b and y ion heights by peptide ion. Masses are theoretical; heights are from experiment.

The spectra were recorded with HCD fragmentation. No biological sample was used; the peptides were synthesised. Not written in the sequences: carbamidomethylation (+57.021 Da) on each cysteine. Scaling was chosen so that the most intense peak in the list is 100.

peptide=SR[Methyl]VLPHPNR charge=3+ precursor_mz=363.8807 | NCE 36
> 470.309 | 100 = b(4)
> 386.215 | 79 = y(3)
> 357.224 | 49 = b(3)
> 175.119 | 35 = y(1)
> 258.156 | 16 = b(2)
> 289.162 | 16 = y(2)
> 523.274 | 7 = y(4)
> 193.611 | 6 = y(3)^2+
> 620.326 | 5 = y(5)
> 401.240 | 4 = b(7)^2+
> 262.140 | 3 = y(4)^2+
> 567.361 | 3 = b(5)
> 284.184 | 2 = b(5)^2+
> 235.658 | 1 = b(4)^2+
> 704.420 | 1 = b(6)

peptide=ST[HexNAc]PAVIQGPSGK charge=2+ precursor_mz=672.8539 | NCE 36
> 445.241 | 100 = y(5)
> 686.383 | 72 = y(7)
> 953.541 | 68 = y(10)
> 573.299 | 48 = y(6)
> 477.274 | 46 = y(10)^2+
> 388.219 | 35 = y(4)
> 785.452 | 32 = y(8)
> 856.489 | 19 = y(9)
> 204.134 | 10 = y(2)
> 629.338 | 8 = y(11)^2+
> 147.113 | 3 = y(1)

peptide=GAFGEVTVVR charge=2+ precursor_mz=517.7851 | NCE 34
> 759.436 | 100 = y(7)
> 573.372 | 46 = y(5)
> 474.303 | 40 = y(4)
> 702.414 | 26 = y(6)
> 906.504 | 18 = y(8)
> 175.119 | 12 = y(1)
> 373.256 | 8 = y(3)
> 274.187 | 7 = y(2)
> 129.066 | 6 = b(2)
> 276.134 | 4 = b(3)
> 333.156 | 3 = b(4)
> 453.756 | 1 = y(8)^2+
> 462.198 | 1 = b(5)